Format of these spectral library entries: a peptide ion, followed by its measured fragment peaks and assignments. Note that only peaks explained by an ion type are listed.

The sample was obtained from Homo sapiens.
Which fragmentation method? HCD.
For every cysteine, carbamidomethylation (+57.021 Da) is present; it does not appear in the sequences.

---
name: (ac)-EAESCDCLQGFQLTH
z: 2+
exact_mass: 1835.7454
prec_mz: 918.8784
msms:
  101.071: 19  # imm(Q)
  102.055: 18  # imm(E)
  110.072: 30  # imm(H)
  120.081: 31  # imm(F)
  133.042: 14  # imm(C(cam))
  144.065: 7  # a1
  156.076: 100  # y1
  172.060: 82  # b1
  173.091: 18  # AE-CO internal
  201.087: 62  # AE internal
  215.138: 7  # LT internal
  239.113: 20  # y2-H2O
  242.149: 8  # LQ internal
  243.097: 65  # b2
  248.068: 8  # SC internal
  257.124: 76  # y2
  270.106: 10  # AES-H2O internal
  276.064: 8  # CD internal
  288.118: 17  # AES internal
  333.155: 9  # QGF internal
  363.097: 22  # SCD internal
  370.207: 35  # y3
  372.138: 26  # b3
  436.092: 6  # CDC internal
  459.168: 6  # b4
  480.255: 7  # y4-H2O
  481.240: 26  # y4-NH3
  498.264: 16  # y4
  702.355: 65  # y6
  813.390: 37  # y7-NH3
  830.405: 7  # y7
  943.493: 23  # y8
  1218.544: 10  # y10
  1465.622: 8  # y12
Confidence in the match: secure, 99%